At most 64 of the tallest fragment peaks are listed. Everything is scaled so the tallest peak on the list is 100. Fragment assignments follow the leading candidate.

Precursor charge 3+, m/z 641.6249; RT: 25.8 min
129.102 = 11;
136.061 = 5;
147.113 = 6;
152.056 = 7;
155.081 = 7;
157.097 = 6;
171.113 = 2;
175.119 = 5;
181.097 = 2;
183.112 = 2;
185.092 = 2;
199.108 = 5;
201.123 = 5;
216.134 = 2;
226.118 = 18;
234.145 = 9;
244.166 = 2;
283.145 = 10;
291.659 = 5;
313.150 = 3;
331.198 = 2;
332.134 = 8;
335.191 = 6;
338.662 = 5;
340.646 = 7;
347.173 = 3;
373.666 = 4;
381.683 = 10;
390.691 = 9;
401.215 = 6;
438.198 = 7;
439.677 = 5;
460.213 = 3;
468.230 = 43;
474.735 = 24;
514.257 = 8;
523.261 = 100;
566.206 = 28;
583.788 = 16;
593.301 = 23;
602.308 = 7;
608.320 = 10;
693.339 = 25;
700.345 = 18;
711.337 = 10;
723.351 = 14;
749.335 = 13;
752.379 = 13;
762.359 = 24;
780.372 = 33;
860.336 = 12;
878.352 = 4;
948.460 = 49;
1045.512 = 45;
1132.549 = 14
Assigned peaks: y1-H2O (129.102), y1 (147.113), int. SP-CO (157.097), int. VT-H2O (183.112), int. SP (185.092), int. VT (201.123), y2-H2O (216.134), int. PQ (226.118), y2 (234.145), b5-H3PO4 2+ (283.145), int. PQS (313.150), b5 2+ (332.134), y3 (335.191), b6-H3PO4 2+ (347.173), b7-H3PO4 2+ (390.691), int. PPQD (438.198), b7 2+ (439.677), b4-H3PO4 (468.230), y9 2+ (474.735), y10-H2O 2+ (514.257), y10 2+ (523.261), b4 (566.206), y6 (608.320), b6-H3PO4 (693.339), y7 (723.351), b7-H3PO4 (780.372), b7-H2O (860.336), b7 (878.352), y9 (948.460), y10 (1045.512), y11 (1132.549)
Best match: S(+79.97)RQNPQSPPQDSSVTSK (confident, 99%)
Mods: phosphorylation on S1; Calculated mass: 1921.8531 Da; Mass error: -0.1 ppm; Bonds covered: 10 of 16; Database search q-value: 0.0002; Neutral mass: 1921.853 Da

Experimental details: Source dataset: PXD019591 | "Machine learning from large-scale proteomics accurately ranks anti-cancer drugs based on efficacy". Source organism: Homo sapiens. Conditions of this sample: material: cancer cell line. For digestion, trypsin was used. Tandem mass spectra were obtained on Q Exactive Plus.